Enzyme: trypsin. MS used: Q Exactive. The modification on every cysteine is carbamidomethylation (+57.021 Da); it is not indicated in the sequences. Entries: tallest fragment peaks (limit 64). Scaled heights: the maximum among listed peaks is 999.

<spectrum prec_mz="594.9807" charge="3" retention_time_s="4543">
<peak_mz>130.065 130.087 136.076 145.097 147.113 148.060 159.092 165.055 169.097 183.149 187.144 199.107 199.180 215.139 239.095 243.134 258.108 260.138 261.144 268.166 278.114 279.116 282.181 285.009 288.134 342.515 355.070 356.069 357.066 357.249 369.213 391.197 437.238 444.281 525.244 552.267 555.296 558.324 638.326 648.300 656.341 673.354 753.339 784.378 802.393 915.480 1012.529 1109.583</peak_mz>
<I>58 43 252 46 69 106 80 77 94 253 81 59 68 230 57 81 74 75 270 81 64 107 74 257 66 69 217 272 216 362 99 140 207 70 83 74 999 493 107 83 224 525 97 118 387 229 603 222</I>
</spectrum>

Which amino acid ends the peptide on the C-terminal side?
Lysine (K)

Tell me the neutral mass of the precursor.
From (m/z − 1.00728) × 3 we get 1781.920 Da.

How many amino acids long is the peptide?
Residue count: 17.

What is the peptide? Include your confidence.
ATLTWTPPLEDGGSPIK [99%]

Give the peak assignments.
y1-NH3 at 130.087 | a2 at 145.097 | y1 at 147.113 | imm. W at 159.092 | internal TL-CO at 187.144 | internal TP at 199.107 | internal TL at 215.139 | internal LE at 243.134 | internal TW-CO at 260.138 | b3-H2O at 268.166 | internal TW at 288.134 | y3 at 357.249 | b4-H2O at 369.213 | internal PPLE at 437.238 | y4 at 444.281 | internal PPLED at 552.267 | y11 2+ at 555.296 | y6 at 558.324 | b6-H2O at 656.341 | y7 at 673.354 | y8-H2O at 784.378 | y8 at 802.393 | y9 at 915.480 | y10 at 1012.529 | y11 at 1109.583